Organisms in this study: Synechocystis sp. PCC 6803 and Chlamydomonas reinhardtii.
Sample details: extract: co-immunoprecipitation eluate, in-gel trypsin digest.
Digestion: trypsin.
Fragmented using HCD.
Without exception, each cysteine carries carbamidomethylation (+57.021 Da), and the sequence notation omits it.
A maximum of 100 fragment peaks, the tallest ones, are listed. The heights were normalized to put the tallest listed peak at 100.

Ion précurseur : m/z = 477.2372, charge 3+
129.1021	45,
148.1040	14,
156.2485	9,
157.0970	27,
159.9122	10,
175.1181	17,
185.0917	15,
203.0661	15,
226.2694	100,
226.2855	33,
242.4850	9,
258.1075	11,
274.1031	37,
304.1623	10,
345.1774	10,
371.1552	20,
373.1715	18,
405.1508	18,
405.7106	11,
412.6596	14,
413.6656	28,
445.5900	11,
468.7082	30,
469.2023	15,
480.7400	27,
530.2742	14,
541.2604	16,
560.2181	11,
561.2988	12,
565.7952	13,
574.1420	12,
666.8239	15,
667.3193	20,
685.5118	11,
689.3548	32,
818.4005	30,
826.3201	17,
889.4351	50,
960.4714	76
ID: PSDAVAAEQEKER
Confidence: very strong
Close rivals: nothing close
PTMs: none; Intensity explained: 54%; Backbone bonds with an ion: 11 of 12; Species: Chlamydomonas reinhardtii; Precursor neutral mass: 1428.690 Da; Order not fixed by the main ion series: E10-K11
Marked peaks:
960.4714 → y8
889.4351 → y7
274.1031 → internal-SDA
689.3548 → y5
818.4005 → y6
480.7400 → y8^2+
157.0970 → a2
371.1552 → b4
667.3193 → y12^2+ 13C
373.1715 → internal-SDAV
175.1181 → y1
541.2604 → b6
666.8239 → y12^2+
203.0661 → internal-SD
185.0917 → b2
530.2742 → y9^2+
565.7952 → y10^2+
561.2988 → y4
258.1075 → internal-EQ
304.1623 → y2